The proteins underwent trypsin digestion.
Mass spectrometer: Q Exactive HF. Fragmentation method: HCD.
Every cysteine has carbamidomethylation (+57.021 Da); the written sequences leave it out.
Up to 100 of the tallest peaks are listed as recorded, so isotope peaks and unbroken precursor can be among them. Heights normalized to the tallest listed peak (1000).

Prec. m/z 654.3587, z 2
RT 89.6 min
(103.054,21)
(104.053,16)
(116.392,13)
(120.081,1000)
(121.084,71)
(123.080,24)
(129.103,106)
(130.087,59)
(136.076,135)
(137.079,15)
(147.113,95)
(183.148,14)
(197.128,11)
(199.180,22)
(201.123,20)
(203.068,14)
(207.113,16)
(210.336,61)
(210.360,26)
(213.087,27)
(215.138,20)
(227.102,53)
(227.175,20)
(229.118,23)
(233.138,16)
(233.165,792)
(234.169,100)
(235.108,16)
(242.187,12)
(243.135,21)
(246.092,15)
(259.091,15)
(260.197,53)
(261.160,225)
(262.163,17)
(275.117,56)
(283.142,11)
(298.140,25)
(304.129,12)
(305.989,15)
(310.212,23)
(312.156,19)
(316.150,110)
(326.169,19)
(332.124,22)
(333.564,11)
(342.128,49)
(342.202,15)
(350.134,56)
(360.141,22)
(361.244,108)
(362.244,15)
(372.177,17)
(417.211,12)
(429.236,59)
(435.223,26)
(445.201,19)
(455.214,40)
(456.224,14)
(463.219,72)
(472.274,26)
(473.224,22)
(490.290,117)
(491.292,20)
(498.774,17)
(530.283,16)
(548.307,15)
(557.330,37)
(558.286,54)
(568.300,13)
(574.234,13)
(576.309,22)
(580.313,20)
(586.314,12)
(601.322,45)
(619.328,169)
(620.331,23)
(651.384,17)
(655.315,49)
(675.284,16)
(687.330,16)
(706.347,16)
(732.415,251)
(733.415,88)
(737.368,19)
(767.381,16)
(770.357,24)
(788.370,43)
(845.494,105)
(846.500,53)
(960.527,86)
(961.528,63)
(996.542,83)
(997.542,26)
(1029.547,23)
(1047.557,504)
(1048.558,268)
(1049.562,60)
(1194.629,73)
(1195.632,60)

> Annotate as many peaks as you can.
y1 +K 147.113
y2 +L 260.197
y3 +T 361.244
y4 +E 490.290
y5 +E 619.328
y6 +I 732.415
y7 +I 845.494
y8 +D 960.527
y9 +S 1047.557
y10 +F 1194.629
b2 +LF 261.160
b4 +SD 463.219
b5 +I 576.309
y1-H2O 129.103
y1-NH3 130.087
y2-H2O 242.187
y4-H2O 472.274
y5-H2O 601.322
y9-H2O 1029.547
a2 233.165
a4 435.223
a5 548.307
TL-H2O internal 197.128
II-CO internal 199.180
DI-CO internal 201.123
SD internal 203.068
FS-CO internal 207.113
TL internal 215.138
II internal 227.175
DI internal 229.118
FS internal 235.108
IE internal 243.135
EE internal 259.091
SDI-H2O internal 298.140
SDI internal 316.150
FSD-H2O internal 332.124
EET-H2O internal 342.128
DII internal 342.202
FSD internal 350.134
EET internal 360.141
IEE internal 372.177
SDII internal 429.236
IEET internal 473.224
immonium F 120.081
immonium F isotope 121.084
a2 isotope 234.169
b2 isotope 262.163
y3 isotope 362.244
y4 isotope 491.292
y5 isotope 620.331
y6 isotope 733.415
y7 isotope 846.500
y8 isotope 961.528
y9 isotope 1048.558
y9 2nd isotope 1049.562
y10 isotope 1195.632

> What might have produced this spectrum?
1. LFSDIIEETLK, firm